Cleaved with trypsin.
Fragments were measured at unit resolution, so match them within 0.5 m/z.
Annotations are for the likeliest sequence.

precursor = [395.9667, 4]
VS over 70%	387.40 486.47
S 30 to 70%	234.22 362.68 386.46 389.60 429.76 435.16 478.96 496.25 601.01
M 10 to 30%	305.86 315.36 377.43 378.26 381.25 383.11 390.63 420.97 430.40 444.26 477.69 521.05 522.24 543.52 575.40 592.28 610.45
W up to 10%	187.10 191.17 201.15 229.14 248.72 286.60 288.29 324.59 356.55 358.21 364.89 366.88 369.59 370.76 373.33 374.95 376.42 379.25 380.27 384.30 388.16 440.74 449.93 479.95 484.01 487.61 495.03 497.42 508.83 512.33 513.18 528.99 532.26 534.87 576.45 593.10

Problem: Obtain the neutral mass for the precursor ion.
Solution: The calculation (m/z − 1.00728) × 4 returns 1579.838 Da.

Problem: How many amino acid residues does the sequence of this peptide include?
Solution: A total of 13 residues.

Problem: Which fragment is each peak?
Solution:
y2+ +SK: 234.22
y3+ +F: 381.25
y4+ +D: 496.25
y4++: 248.72
y5+ +N: 610.45
y5++: 305.86
y10++: 575.40
b6++: 386.46
b7++ +S: 429.76
b8++ +L: 486.47
b9++ +N: 543.52
b10++ +D: 601.01
b6-H2O++: 377.43
b7-H2O++: 420.97
y6++ or b9+++: 362.68
y4+ isotope: 497.42

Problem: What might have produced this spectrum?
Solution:
* KRFPELSLNDFSK (confidence 99%)

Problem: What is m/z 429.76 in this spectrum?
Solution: The signal at m/z 429.76 corresponds to b7++, namely the first 7 residues (KRFPELS), charge 2+.

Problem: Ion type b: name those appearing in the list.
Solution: b6, b7, b8, b9 and b10.

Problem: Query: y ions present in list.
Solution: y2, y3, y4, y5 and y10.